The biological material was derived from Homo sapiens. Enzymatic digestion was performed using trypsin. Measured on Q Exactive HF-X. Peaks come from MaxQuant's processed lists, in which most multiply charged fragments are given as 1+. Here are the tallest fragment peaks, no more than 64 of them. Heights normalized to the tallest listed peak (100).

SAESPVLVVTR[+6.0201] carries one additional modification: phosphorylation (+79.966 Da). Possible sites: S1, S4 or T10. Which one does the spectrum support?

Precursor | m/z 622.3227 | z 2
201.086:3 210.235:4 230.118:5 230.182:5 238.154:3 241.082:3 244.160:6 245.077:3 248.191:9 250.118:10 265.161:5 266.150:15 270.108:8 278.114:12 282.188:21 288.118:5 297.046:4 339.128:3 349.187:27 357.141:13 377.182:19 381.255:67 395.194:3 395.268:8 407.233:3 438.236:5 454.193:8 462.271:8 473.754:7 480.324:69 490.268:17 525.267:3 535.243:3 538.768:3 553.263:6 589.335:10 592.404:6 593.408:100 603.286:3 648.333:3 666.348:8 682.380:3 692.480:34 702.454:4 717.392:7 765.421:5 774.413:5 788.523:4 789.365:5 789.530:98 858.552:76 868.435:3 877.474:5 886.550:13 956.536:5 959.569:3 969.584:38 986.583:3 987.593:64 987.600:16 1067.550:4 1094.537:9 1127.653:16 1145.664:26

Modification at S4 explains b3 at 288.118 and y8 at 956.536; modification at S1 does not. The ion evidence from y4 at 480.324, y5 at 593.408 and y7 at 789.530 matches a modified S4 and not a modification on T10. The modification sits at S4, so the peptide is SAES[+79.9663]PVLVVTR[+6.0201].

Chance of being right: 0.99
Explained peaks: y2 = 282.188 | y3 = 381.255 | y4 = 480.324 | y5 = 593.408 | y6 = 692.480 | y7 = 789.530 | y7++ = 395.268 | y8 = 956.536 | b3 = 288.118 | y2-NH3 = 265.161 | y8-H3PO4 = 858.552 | y9-H3PO4 = 987.593 | y9-H2O = 1067.550 | b3-H2O = 270.108 | b4-H3PO4 = 357.141 | b5-H3PO4 = 454.193 | b6-H3PO4 = 553.263 | b7-H3PO4 = 666.348 | b8-H3PO4 = 765.421 | internal-AE = 201.086 | internal-ES[+79.9663] = 297.046